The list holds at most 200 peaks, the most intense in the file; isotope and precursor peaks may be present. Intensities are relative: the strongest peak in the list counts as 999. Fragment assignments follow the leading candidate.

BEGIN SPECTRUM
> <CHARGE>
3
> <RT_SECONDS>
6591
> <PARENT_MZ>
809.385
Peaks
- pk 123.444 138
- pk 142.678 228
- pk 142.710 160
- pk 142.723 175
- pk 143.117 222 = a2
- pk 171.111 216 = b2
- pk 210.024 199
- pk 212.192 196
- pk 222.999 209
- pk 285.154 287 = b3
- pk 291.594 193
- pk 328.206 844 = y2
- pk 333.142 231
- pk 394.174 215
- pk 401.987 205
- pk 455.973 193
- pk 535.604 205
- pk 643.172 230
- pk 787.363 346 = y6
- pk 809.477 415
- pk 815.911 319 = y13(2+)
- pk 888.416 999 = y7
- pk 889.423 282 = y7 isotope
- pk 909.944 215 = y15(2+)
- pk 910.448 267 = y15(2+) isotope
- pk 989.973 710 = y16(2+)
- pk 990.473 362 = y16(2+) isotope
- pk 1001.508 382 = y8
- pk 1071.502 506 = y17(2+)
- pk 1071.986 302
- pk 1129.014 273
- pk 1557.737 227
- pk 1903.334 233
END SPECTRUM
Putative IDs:
* VANYC(+57.02)STHLLEHITTNEDFR(+6.02), 0.90
Modifications: carbamidomethylation on C5 and a heavy SILAC label on R20 | Theoretical neutral mass: 2425.1428 Da | Matched intensity: 58% | Backbone bonds with an ion: 9 of 19 | Source protein: Protein phosphatase 1B (PPM1B, O75688) | Neutral mass: 2425.133 Da | Stretches of unproven order: V1-A2, S6-T7, H8-H12, T15-D18, F19-R20

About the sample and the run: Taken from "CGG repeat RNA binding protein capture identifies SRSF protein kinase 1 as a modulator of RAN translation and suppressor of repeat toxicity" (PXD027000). Taxon: Homo sapiens. The protease used was trypsin. The fragmentation method was HCD, and the measurements were made on Orbitrap Fusion.